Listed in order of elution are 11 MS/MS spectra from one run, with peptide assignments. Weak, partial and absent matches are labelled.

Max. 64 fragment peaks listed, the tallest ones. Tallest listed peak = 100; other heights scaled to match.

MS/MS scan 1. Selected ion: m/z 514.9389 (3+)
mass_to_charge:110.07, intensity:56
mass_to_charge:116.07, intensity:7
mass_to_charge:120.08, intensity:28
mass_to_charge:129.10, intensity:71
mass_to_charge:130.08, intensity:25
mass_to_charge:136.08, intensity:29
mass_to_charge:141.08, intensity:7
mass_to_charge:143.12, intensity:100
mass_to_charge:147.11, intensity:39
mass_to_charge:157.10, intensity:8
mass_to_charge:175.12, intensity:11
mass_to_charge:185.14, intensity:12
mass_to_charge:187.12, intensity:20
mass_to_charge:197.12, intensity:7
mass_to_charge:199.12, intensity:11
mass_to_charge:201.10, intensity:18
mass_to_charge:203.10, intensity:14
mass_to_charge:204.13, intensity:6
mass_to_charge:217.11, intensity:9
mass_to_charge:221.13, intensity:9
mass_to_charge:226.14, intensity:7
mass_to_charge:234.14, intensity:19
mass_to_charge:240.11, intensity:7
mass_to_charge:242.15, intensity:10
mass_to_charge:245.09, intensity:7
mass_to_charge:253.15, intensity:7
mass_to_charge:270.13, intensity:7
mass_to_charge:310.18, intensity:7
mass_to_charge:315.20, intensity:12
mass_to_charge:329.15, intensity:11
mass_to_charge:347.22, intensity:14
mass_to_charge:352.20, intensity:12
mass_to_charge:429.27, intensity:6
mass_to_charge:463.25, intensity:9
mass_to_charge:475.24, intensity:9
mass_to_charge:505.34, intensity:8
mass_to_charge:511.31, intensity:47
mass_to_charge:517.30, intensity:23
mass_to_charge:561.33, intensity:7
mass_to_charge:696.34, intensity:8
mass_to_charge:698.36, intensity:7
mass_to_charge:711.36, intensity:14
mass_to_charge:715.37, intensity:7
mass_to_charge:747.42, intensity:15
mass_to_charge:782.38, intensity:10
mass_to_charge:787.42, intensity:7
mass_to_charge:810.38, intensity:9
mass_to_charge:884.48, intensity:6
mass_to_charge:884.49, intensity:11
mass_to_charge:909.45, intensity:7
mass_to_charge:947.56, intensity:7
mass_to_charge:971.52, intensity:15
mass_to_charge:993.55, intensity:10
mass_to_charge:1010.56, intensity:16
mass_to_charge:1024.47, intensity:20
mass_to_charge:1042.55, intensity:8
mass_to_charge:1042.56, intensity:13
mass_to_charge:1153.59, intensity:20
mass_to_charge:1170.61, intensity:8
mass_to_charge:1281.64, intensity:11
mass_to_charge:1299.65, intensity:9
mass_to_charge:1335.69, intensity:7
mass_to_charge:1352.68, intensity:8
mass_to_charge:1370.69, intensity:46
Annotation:
147.11 → y1 +K
234.14 → y2 +S
561.33 → y5 +VDL
747.42 → y7 +SV
884.48 → y8 +H
971.52 → y9 +S
1042.55 → y10 +A
1170.61 → y11 +Q
1299.65 → y12 +E
1370.69 → y13 +A
242.15 → b3 +AVA
1153.59 → y11-NH3
1281.64 → y12-H2O
1352.68 → y13-H2O
143.12 → a2
110.07 → immonium H
Candidates:
#1 AVAEQASHSVVDLSK isolated at M+2: 99%
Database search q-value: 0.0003

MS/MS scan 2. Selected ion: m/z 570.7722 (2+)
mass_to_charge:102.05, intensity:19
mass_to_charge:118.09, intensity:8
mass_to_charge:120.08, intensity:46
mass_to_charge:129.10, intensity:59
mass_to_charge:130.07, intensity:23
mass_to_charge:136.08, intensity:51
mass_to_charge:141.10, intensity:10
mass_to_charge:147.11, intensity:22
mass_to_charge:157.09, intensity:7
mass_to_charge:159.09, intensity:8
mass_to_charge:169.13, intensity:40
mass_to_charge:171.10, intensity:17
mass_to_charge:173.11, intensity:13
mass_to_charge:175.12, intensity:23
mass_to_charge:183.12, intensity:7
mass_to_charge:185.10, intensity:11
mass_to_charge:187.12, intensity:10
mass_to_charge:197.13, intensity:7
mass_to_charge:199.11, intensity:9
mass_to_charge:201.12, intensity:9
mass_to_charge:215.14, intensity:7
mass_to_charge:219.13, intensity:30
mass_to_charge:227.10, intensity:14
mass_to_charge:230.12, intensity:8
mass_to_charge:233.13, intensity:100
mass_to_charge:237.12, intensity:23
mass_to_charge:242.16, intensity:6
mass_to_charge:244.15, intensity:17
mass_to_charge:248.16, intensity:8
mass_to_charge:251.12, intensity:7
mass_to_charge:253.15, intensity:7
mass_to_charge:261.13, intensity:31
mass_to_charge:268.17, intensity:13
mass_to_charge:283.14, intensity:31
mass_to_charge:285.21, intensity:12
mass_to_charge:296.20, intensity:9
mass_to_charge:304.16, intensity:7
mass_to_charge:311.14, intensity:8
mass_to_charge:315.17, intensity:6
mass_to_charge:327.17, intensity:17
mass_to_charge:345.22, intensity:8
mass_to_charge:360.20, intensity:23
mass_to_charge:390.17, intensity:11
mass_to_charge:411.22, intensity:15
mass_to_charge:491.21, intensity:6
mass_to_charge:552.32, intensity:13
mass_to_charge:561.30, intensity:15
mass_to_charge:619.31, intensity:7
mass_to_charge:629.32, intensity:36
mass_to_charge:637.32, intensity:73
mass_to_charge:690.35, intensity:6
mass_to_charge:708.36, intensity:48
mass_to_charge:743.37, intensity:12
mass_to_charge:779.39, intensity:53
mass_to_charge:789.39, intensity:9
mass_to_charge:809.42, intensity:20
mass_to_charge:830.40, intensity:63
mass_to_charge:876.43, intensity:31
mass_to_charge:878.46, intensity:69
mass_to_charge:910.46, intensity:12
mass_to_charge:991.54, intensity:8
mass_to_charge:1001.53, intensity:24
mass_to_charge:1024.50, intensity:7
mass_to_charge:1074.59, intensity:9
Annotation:
175.12 → y1 +R
304.16 → y2 +E
629.32 → y5 +PVE
315.17 → y5^2+
743.37 → y6 +N
830.40 → y7 +S
311.14 → b2 +FY
283.14 → a2
102.05 → immonium E
120.08 → immonium F
136.08 → immonium Y
Candidates:
#1 FYSNPVEER: 75%
#2 other: 25%

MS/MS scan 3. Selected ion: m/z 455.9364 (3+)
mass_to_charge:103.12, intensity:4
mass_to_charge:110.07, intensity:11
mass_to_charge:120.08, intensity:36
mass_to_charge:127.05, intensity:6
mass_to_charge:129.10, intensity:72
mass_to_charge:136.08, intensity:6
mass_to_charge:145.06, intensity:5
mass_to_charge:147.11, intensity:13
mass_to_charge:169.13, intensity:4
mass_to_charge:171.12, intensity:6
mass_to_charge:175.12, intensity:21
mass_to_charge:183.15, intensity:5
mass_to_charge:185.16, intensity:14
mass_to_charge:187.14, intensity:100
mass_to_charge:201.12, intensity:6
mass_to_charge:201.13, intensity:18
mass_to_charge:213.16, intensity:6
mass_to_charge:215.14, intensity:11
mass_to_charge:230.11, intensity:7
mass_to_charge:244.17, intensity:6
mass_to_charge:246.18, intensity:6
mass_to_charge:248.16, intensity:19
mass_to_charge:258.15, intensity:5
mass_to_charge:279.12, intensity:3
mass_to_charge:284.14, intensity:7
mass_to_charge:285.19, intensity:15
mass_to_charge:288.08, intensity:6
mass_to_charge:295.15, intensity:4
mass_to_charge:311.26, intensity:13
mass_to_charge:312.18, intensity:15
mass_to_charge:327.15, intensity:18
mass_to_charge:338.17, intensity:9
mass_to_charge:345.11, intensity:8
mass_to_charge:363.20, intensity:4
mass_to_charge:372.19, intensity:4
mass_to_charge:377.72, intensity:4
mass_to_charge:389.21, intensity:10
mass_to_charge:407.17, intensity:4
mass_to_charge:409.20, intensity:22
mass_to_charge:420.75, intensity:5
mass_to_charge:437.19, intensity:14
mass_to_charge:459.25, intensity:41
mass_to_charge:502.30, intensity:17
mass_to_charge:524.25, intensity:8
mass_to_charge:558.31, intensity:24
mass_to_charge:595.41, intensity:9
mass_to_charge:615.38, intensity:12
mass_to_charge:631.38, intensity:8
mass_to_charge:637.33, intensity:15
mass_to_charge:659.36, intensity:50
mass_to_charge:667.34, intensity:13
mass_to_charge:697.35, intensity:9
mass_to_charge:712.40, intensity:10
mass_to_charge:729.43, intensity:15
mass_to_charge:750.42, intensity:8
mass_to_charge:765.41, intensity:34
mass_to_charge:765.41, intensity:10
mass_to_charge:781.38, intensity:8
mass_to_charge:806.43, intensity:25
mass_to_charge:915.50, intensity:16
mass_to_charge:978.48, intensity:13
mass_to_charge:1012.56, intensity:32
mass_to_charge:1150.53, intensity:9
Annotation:
147.11 → y1 +K
389.21 → y3 +NQ
502.30 → y4 +L
615.38 → y5 +I
524.25 → b5
637.33 → b6 +L
750.42 → b7 +L
129.10 → y1-H2O
258.15 → y2-NH3
372.19 → y3-NH3
407.17 → b4-H2O
110.07 → immonium H
Candidates:
#1 AEHSVLLILNQK isolated at M+1: 90%
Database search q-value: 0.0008

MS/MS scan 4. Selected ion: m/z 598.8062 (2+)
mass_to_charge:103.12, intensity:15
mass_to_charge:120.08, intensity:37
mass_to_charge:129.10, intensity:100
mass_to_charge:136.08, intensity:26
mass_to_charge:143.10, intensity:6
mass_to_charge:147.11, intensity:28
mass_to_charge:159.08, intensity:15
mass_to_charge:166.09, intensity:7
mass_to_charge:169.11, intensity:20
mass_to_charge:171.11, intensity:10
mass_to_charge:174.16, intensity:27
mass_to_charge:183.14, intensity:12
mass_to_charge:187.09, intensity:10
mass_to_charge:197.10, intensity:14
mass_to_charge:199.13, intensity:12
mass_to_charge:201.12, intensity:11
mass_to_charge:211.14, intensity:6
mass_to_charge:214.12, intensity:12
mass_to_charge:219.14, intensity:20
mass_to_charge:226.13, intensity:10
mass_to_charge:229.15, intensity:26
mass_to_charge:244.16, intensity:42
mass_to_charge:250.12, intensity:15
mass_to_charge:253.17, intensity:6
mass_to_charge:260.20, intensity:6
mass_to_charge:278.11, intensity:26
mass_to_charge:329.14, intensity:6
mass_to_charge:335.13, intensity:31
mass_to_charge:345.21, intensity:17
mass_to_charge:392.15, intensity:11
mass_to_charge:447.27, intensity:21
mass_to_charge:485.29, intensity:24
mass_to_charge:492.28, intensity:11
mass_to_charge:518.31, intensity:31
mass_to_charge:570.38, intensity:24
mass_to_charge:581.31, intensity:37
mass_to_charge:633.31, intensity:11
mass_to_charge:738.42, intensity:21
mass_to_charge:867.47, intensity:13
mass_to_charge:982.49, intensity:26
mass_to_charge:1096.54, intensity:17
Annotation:
244.16 → y2 +PK
345.21 → y3 +T
492.28 → y4 +F
738.42 → y6 +FV
867.47 → y7 +E
982.49 → y8 +D
1096.54 → y9 +N
214.12 → b2 +VN
329.14 → b3 +D
392.15 → int. DEF
120.08 → immonium F
Candidates:
#1 VNDEFVFTPK isolated at M+1: 99%
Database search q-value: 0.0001

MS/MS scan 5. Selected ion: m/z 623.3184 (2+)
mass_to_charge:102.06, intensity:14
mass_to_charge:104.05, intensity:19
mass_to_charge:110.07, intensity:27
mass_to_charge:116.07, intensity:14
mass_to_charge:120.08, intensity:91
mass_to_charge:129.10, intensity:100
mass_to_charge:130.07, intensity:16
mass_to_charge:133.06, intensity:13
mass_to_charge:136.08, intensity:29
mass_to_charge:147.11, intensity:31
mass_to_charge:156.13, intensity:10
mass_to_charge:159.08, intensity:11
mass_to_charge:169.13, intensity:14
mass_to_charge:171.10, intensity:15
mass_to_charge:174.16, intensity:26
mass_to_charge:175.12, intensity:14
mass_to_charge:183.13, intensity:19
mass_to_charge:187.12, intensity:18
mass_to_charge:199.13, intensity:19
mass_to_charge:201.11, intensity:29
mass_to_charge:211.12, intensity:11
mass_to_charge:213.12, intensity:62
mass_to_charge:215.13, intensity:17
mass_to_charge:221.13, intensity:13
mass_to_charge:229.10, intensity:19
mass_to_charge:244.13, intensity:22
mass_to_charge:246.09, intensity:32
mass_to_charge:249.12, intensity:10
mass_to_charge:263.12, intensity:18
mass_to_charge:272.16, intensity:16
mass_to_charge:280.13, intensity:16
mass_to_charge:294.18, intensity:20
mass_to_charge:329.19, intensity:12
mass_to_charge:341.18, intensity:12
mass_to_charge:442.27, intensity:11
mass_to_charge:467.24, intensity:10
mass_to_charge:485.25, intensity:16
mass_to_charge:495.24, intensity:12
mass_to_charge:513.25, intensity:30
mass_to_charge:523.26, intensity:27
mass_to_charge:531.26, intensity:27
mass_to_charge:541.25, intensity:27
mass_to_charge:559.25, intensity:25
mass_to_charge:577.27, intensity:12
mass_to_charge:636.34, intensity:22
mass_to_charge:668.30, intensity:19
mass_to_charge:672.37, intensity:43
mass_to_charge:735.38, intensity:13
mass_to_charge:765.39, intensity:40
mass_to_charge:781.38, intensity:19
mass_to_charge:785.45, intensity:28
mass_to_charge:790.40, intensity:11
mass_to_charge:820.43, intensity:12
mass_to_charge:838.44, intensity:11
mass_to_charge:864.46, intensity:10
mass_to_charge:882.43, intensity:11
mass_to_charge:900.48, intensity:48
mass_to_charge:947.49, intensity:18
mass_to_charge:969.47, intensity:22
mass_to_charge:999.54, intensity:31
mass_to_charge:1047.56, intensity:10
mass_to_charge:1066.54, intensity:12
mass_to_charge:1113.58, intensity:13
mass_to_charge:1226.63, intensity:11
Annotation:
175.12 → y1 +R
442.27 → y4 +GIP
672.37 → y6 +TE
785.45 → y7 +I
900.48 → y8 +D
999.54 → y9 +V
1113.58 → y10 +N
246.09 → b2 +MN
104.05 → immonium M
Candidates:
#1 MNVDITEGIPR isolated at M+1: 99%
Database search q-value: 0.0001

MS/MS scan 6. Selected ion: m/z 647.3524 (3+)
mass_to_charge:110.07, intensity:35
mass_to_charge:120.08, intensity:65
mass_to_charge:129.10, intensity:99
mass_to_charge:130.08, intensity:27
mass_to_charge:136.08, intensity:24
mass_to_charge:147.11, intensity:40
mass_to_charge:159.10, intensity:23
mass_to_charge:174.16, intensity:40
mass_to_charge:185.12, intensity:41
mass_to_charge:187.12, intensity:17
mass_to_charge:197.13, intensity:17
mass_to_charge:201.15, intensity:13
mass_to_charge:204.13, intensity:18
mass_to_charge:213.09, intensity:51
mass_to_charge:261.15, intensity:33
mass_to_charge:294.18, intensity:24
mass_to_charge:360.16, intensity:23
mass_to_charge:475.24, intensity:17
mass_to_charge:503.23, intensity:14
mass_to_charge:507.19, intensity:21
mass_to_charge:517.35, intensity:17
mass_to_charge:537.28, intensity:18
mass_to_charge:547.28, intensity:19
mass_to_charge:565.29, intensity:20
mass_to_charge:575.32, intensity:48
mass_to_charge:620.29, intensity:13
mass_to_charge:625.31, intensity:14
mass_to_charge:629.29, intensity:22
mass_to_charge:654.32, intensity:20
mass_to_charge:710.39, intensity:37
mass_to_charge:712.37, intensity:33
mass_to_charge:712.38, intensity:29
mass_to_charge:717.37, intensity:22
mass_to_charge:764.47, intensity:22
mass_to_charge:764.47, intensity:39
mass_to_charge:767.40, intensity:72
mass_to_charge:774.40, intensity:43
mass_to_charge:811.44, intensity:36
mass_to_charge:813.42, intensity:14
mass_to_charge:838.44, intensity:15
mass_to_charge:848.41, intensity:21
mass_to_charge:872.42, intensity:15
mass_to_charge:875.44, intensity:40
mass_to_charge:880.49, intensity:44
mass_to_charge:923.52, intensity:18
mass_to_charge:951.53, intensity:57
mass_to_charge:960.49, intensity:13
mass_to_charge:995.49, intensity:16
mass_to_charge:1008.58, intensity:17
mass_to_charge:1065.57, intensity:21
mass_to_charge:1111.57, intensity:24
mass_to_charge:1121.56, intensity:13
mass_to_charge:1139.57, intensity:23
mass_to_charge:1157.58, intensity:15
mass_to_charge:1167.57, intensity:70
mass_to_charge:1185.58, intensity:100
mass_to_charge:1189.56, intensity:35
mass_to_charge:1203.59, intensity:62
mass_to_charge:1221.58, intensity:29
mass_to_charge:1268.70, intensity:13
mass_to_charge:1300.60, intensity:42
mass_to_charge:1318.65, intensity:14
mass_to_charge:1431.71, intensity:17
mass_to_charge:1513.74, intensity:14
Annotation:
717.37 → y7
774.40 → y8 +G
875.44 → y9 +T
654.32 → b6
767.40 → b7 +I
880.49 → b8 +I
951.53 → b9 +A
710.39 → y8-CH4SO
811.44 → y9-CH4SO
1268.70 → y13-NH3
838.44 → b17-H2O^2+
Candidates:
#1 GERPDVIIAITGGGM(ox)IPAR isolated at M+1: 80%
#2 GERPDVIIAITGGGMIP(ox)AR isolated at M+1: 5%
The fragments leave the site open.

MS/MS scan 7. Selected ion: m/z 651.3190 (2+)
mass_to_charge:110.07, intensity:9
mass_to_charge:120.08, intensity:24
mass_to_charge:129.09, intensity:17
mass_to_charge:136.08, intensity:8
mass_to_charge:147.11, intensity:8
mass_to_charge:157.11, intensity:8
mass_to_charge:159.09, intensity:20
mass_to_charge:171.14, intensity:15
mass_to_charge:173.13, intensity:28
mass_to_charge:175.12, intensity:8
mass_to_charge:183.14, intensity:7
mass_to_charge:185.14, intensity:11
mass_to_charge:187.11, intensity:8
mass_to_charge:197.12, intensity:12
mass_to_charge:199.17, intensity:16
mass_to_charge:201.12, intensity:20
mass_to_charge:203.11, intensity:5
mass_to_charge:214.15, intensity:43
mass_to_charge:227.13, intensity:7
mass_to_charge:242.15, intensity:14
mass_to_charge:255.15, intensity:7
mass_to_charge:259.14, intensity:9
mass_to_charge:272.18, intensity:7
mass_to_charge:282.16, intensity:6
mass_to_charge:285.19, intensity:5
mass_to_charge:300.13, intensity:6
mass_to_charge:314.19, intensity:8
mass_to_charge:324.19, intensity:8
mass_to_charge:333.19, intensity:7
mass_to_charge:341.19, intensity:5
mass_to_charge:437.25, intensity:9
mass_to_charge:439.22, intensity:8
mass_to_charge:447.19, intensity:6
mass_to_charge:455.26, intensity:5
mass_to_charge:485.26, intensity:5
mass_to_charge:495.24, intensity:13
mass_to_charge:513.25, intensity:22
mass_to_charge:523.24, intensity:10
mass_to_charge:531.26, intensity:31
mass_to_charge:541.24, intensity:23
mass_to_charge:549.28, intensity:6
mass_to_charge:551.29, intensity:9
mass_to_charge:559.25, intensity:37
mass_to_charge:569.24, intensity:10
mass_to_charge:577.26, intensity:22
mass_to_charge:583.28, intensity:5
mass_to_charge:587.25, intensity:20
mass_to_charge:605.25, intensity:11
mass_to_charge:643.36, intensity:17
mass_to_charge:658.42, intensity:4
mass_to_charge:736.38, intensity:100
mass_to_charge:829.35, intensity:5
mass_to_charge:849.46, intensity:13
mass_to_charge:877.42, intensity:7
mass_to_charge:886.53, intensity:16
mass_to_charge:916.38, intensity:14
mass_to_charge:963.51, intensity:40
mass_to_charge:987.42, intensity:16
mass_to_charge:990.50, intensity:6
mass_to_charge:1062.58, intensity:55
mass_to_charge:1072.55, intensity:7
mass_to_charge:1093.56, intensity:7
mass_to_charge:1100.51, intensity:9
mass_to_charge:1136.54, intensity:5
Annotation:
147.11 → y1 +K
333.19 → y2 +W
583.28 → y4 +SY
829.35 → y6 +MD
916.38 → y7 +S
987.42 → y8 +A
1100.51 → y9 +L
201.12 → b2 +SL
173.13 → a2
136.08 → immonium Y
159.09 → immonium W
Candidates:
#1 SLLASMDSYWK isolated at M+1: 95%
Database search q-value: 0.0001

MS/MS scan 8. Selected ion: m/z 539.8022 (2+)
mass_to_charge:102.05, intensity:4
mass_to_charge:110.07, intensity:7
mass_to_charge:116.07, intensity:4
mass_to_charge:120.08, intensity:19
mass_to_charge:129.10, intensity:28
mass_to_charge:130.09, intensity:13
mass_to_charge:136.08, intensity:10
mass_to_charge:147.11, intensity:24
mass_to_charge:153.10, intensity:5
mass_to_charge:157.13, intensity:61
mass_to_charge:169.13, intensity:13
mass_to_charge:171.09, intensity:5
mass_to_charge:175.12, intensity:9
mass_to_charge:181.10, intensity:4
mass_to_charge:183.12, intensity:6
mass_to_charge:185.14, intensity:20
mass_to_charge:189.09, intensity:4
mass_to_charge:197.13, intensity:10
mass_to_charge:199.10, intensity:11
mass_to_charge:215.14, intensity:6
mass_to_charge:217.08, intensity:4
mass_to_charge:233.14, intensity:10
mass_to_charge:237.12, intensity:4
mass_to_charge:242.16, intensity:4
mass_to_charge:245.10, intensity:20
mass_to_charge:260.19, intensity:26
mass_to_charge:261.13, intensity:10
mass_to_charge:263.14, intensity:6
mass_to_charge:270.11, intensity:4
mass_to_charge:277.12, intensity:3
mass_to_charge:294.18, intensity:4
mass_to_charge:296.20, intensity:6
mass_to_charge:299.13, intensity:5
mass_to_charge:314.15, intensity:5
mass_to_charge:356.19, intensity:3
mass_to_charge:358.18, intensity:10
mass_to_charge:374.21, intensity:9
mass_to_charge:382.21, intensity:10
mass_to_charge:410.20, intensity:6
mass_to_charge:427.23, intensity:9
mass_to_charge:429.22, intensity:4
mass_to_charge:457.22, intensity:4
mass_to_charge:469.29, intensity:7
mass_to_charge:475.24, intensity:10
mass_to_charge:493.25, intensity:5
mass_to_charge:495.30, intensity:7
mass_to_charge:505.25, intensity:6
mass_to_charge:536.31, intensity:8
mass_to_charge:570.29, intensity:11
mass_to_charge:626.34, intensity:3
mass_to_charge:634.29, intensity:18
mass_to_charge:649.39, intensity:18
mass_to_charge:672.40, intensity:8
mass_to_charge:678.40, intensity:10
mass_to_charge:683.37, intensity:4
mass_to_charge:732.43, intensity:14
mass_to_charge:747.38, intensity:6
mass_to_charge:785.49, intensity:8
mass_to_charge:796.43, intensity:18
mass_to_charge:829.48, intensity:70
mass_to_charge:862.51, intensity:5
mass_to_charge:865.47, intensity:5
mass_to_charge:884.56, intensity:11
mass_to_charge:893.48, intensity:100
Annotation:
147.11 → y1 +K
260.19 → y2 +L
536.31 → y4 +FE
649.39 → y5 +L
796.43 → y6 +M(ox)
893.48 → y7 +P
429.22 → b4
129.10 → y1-H2O
130.09 → y1-NH3
732.43 → y6-CH4SO
829.48 → y7-CH4SO
157.13 → a2
358.18 → int. LPM(ox)
505.25 → int. PM(ox)LF
634.29 → int. PM(ox)LFE
102.05 → immonium E
120.08 → immonium F
Candidates:
#1 ALPM(ox)LFELK isolated at M+1: 90%
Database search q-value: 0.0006

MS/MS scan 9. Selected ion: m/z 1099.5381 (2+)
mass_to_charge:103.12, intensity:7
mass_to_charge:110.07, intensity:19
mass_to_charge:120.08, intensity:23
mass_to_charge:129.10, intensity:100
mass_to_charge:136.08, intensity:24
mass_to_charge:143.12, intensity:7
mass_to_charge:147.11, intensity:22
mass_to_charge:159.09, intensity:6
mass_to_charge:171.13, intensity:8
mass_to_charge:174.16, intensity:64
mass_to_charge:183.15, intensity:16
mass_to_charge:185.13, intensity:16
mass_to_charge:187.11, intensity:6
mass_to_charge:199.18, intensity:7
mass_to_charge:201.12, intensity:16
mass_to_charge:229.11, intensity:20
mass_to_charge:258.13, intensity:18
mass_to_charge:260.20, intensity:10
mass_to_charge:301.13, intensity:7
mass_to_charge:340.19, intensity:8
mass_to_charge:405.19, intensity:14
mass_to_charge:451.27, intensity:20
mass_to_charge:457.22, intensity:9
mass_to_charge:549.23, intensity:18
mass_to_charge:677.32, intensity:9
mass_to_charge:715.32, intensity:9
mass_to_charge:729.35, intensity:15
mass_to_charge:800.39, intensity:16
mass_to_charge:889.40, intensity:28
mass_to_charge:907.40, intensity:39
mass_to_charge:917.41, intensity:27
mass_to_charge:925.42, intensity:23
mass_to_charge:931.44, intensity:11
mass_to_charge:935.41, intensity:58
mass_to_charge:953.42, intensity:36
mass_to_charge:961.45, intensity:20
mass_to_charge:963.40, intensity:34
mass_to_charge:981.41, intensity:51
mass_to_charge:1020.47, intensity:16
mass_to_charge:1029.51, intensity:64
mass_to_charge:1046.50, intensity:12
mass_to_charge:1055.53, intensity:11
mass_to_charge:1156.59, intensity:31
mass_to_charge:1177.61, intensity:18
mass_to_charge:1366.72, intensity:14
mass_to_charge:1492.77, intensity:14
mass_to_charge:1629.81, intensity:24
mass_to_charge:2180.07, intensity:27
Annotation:
147.11 → y1 +K
260.20 → y2 +I
1177.61 → y11
1492.77 → y14 +SDI
1629.81 → y15 +H
258.13 → b2 +AW
405.19 → b3 +F
1020.47 → b8
129.10 → y1-H2O
110.07 → immonium H
120.08 → immonium F
136.08 → immonium Y
159.09 → immonium W
Candidates:
#1 AWFYHSDISSELDLTTAIK isolated at M+1: 80%
#2 other: 20%

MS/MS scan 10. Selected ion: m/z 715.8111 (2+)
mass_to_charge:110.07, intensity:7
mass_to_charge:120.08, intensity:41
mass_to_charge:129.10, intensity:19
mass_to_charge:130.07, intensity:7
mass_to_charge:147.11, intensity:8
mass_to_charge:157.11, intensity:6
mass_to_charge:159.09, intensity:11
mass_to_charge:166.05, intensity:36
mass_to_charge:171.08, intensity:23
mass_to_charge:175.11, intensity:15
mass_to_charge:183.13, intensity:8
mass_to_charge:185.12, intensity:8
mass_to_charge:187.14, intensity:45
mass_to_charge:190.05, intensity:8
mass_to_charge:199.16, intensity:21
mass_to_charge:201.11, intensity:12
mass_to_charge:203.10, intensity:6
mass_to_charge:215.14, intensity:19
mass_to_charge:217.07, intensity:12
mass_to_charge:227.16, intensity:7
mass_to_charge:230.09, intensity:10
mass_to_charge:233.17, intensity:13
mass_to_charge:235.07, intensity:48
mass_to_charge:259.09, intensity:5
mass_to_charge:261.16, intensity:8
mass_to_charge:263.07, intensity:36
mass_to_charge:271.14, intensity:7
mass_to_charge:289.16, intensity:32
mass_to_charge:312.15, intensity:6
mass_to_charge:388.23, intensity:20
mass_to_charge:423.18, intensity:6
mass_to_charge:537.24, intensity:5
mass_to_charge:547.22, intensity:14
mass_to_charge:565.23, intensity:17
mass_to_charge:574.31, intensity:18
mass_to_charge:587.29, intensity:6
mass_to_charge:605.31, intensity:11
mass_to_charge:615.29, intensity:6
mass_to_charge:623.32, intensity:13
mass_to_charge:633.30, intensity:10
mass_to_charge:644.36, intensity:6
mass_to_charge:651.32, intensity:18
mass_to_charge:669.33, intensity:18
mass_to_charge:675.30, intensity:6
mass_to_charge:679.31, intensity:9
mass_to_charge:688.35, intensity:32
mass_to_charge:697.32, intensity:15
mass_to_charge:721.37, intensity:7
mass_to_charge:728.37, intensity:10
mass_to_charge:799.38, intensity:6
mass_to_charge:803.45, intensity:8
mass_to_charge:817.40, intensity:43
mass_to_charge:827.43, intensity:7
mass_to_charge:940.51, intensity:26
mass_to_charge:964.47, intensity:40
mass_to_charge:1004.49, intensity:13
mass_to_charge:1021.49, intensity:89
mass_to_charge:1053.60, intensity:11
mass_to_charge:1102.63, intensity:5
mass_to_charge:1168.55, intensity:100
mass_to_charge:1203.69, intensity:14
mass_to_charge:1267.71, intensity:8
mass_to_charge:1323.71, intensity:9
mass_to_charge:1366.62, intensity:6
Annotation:
289.16 → y3 +GGR
388.23 → y4 +V
574.31 → y5 +W
688.35 → y6 +N
817.40 → y7 +E
964.47 → y8 +F
1021.49 → y9 +G
1168.55 → y10 +F
263.07 → b2 +N(deam)M(ox)
799.38 → y7-H2O
235.07 → a2
120.08 → immonium F
Candidates:
#1 N(deam)M(ox)FGFENWVGGR: 99%
Error: -0.6 ppm
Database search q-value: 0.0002

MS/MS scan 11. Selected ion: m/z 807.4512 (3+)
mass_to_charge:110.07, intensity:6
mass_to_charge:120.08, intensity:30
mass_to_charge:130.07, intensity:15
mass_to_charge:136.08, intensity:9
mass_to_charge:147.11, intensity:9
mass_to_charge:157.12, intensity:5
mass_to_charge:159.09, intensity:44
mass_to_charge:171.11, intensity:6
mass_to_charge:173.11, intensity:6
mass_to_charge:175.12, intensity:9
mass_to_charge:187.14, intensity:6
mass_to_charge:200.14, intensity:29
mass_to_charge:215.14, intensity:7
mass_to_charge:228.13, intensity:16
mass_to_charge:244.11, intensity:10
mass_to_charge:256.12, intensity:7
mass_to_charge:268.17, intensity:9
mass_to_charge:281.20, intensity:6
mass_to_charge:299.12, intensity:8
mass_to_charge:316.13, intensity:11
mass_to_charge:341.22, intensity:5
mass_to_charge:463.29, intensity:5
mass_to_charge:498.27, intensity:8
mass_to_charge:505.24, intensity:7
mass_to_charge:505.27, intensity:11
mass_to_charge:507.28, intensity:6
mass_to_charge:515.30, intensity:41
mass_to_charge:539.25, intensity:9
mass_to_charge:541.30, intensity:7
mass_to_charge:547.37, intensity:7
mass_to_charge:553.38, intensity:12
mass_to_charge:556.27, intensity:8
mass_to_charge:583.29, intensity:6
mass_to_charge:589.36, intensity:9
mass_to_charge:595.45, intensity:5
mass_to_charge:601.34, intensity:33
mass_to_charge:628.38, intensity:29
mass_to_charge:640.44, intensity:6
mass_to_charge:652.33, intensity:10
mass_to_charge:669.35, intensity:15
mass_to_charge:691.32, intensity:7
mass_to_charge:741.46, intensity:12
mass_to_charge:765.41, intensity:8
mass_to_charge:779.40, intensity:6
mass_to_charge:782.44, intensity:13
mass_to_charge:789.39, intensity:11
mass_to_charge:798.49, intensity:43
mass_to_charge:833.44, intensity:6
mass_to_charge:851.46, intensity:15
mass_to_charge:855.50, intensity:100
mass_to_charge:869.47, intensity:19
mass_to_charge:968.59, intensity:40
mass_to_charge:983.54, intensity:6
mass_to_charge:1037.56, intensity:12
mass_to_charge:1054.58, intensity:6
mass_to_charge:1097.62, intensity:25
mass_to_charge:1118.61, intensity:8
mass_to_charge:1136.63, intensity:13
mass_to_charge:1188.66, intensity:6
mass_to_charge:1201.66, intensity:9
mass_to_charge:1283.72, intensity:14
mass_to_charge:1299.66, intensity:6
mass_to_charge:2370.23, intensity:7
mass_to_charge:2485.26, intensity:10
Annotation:
175.12 → y1 +R
515.30 → y5
628.38 → y6 +I
741.46 → y7 +I
798.49 → y8 +G
855.50 → y9 +G
968.59 → y10 +L
1097.62 → y11 +E
1283.72 → y12 +W
556.27 → b5
669.35 → b6 +L
782.44 → b7 +L
869.47 → b8 +S
1037.56 → b10 +PA
1136.63 → b11 +V
498.27 → y5-NH3
539.25 → b5-NH3
652.33 → b6-NH3
765.41 → b7-NH3
851.46 → b8-H2O
1118.61 → b11-H2O
268.17 → int. PAV
316.13 → int. WE
341.22 → int. LGGI
583.29 → int. PAVWE
159.09 → immonium W
Candidates:
#1 QINEALLSPAVWELGGIIPAATR isolated at M+1: 99%
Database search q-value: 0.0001

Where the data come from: enzyme=trypsin.